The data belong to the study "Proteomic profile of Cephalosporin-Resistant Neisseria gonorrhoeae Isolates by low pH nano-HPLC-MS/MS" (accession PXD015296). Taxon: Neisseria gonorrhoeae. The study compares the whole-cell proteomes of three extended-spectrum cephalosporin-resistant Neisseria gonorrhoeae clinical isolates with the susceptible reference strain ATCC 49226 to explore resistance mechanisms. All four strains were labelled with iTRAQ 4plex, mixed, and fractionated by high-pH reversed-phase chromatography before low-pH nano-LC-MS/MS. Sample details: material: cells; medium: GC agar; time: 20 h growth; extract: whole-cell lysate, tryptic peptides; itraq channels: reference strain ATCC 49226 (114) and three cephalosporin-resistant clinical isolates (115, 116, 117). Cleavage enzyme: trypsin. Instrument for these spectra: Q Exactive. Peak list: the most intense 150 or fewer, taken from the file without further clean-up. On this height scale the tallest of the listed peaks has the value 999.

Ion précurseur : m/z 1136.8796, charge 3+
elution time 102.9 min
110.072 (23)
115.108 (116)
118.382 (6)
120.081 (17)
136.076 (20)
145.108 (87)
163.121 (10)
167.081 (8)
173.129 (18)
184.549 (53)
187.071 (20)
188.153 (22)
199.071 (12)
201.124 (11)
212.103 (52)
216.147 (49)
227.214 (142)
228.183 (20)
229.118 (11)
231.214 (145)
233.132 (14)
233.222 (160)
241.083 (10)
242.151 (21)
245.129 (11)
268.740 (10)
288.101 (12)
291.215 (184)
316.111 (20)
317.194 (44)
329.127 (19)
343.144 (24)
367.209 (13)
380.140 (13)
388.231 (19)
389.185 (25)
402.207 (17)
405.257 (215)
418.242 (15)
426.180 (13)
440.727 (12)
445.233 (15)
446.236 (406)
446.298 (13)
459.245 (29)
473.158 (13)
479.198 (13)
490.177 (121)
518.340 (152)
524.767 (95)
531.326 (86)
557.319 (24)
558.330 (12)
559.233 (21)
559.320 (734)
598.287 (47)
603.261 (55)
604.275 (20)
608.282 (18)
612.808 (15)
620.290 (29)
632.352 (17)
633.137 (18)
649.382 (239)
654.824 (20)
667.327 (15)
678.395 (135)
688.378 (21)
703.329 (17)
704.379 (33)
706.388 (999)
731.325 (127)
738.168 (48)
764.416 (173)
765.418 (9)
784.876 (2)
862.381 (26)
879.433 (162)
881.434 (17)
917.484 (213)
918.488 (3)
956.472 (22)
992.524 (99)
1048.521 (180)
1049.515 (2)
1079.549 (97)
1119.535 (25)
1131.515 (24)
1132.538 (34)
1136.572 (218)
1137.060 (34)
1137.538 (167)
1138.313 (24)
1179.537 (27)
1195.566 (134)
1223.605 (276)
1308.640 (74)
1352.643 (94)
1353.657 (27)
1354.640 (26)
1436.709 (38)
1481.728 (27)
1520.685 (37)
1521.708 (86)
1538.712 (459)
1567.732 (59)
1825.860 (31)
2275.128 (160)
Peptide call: (itraq4)-ATELFPNMM(ox)LQM(ox)SSIGEESGSLDDMLNK(itraq4)
Match probability: 0.90
PTMs: an iTRAQ 4-plex tag on the N-terminus, oxidation on M9, oxidation on M12 and an iTRAQ 4-plex tag on K28 | Molecular formula: C137[13C]6H234N34[15N]2O51S4 | Theoretical neutral mass: 3407.5849 Da | Error: +9.4 ppm | Explained intensity: 73% | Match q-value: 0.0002 | Protein: PilG (pilG, Q57076) | Position in protein: 332-359 | Precursor neutral mass: 3407.617 Da | Order taken from the database: P6-N7, S13-I15, G16-E17, S19-G20
Assignments:
reporter 115.108
imm(F) 120.081
tag ion 145.108
int(SI-CO) 173.129
int(GE) 187.071
a1 188.153
int(SI) 201.124
int(PN) 212.103
b1 216.147
int(LD) 229.118
int(LQ) 242.151
int(FP) 245.129
y1 291.215
int(GEE) 316.111
b2 317.194
int(PNM) 343.144
y2-NH3 388.231
int(M(ox)LQ) 389.185
y2 405.257
a3 418.242
b3 446.236
int(PNMM(ox)) 490.177
y3 518.340
a4 531.326
b4 559.320
int(PNMM(ox)L) 603.261
y4-NH3 632.352
y4 649.382
a5 678.395
b5-H2O 688.378
b5 706.388
int(PNMM(ox)LQ) 731.325
y5 764.416
y5 iso1 765.418
y6 879.433
b7 917.484
b7 iso1 918.488
y7 992.524
b8 1048.521
b8 iso1 1049.515
y8 1079.549
b9 1195.566
y10 1223.605
b10 1308.640
y11 1352.643
y11 iso1 1353.657
b11 1436.709
y13 1538.712
y16 1825.860